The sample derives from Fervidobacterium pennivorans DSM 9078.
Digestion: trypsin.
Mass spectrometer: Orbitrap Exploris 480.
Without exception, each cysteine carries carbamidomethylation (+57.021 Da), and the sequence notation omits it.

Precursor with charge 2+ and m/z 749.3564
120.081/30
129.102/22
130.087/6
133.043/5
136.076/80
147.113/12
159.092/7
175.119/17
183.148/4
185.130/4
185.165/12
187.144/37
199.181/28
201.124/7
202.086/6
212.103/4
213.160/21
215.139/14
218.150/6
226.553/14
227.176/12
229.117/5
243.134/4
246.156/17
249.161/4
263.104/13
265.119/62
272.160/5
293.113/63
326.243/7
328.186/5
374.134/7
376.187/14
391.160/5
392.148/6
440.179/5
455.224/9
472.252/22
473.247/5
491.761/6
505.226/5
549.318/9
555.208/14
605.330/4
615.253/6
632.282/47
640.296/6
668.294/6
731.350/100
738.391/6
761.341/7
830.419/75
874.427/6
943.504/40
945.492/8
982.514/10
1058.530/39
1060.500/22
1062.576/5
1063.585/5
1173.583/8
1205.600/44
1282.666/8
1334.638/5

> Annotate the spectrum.
175.119	y1+
246.156	y2+
472.252	y4+
632.282	y5+
731.350	y6+
830.419	y7+
943.504	y8+
1058.530	y9+
1205.600	y10+
1334.638	y11+
293.113	b2+
440.179	b3+
555.208	b4+
668.294	b5+
455.224	y4-NH3+
615.253	y5-NH3+
265.119	a2+
640.296	a5+
185.165	internal LV-CO
201.124	internal DL-CO
213.160	internal LV
229.117	internal DL
263.104	internal FD
328.186	internal DLV
374.134	internal EFD-H2O
376.187	internal FDL
392.148	internal EFD
505.226	internal EFDL
120.081	immonium F
133.043	immonium C(cam)
136.076	immonium Y

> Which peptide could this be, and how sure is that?
#1 YEFDLVVCPEAR	99%

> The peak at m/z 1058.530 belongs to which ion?
The ion y9+ accounts for m/z 1058.530: the last 9 residues (DLVVCPEAR), charge 1+.